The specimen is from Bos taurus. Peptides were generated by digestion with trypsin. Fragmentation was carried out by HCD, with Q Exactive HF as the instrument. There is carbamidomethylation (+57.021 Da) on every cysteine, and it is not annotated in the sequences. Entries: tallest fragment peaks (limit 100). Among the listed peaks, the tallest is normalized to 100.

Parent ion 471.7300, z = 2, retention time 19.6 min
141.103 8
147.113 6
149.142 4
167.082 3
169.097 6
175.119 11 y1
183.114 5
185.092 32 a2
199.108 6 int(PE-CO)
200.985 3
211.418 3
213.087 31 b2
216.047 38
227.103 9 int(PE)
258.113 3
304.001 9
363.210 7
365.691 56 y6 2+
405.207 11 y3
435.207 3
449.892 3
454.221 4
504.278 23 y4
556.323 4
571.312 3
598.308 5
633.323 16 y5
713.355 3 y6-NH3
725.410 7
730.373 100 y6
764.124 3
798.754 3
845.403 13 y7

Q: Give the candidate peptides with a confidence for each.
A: PDPEVTER
Probability: 99%

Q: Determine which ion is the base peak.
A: The peak at m/z 730.373 belongs to y6, i.e. the last 6 residues (PEVTER), charge 1+.